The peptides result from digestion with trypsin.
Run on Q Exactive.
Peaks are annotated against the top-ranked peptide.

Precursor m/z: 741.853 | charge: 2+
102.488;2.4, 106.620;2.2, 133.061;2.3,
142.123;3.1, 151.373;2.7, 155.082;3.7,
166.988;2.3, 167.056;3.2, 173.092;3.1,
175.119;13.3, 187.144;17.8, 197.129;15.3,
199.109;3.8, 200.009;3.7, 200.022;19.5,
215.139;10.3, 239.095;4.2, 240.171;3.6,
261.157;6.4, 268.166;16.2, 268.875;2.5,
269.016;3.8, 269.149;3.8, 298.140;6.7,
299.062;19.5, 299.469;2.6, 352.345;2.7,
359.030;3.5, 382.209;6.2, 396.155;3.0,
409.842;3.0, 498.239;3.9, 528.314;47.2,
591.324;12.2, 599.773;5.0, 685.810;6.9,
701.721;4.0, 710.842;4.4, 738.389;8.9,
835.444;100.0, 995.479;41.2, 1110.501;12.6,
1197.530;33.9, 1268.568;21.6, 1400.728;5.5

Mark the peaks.
- y1, 175.119
- y5, 591.324
- y6, 738.389
- y7, 835.444
- y8, 995.479
- y8^2, 498.239
- y9, 1110.501
- y10, 1197.530
- y11, 1268.568
- b2, 215.139
- b2-H2O, 197.129
- b3-H2O, 268.166
- a2, 187.144
- internal-TA-H2O, 155.082
- internal-TA, 173.092

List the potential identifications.
ITASDC(+57.02)PFSSNKR, 99%

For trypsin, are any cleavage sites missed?
1, on the C-terminal side of K12.

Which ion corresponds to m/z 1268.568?
The signal at m/z 1268.568 corresponds to y11, namely the last 11 residues (ASDCPFSSNKR), charge 1+.

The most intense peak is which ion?
mz=835.444; ion=y7; description=the last 7 residues (PFSSNKR), charge 1+

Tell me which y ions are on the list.
y1, y5, y6, y7, y8, y9, y10 and y11.